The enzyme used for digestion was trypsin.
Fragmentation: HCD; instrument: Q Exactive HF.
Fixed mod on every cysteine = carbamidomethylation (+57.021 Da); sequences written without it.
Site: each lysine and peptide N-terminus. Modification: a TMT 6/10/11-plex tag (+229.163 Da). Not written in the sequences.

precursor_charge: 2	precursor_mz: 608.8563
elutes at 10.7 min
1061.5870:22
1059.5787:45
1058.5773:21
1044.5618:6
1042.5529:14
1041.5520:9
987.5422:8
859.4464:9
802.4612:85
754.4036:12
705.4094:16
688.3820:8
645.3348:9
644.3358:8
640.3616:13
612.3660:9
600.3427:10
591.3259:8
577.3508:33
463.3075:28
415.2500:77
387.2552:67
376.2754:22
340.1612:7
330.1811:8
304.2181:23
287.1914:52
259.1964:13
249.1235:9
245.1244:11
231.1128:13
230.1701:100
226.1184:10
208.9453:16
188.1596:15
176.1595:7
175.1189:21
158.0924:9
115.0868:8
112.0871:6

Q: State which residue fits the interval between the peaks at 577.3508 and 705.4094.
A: Delta = 128.0586; match: glutamine (Q) (residue mass 128.0586).

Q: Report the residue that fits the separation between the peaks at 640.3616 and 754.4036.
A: A gap of 114.0420 fits asparagine (N), residue mass 114.0429.

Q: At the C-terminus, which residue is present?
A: The residue is lysine (K).

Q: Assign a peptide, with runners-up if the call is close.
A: GQPQNSK
Confidence: very high

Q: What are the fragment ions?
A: tag ion at 230.1701 | y5+ at 802.4612 | b2+ at 415.2500 | a2+ at 387.2552 | b1+ at 287.1914 | y3+ at 577.3508 | y2+ at 463.3075 | y1+ at 376.2754 | y4+ at 705.4094 | b4+ at 640.3616 | a1+ at 259.1964 | b5+ at 754.4036 | int QP at 226.1184 | prec-NH3++ at 600.3427 | a4+ at 612.3660 | y4-NH3+ at 688.3820 | int PQN at 340.1612

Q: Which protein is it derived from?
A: NADH dehydrogenase [ubiquinone] flavoprotein 3, mitochondrial (NDUFV3, P56181), residues 44 to 50.

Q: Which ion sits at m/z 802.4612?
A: The m/z 802.4612 peak is y5+, meaning the last 5 residues (PQNSK), charge 1+.

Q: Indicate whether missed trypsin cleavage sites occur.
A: None present.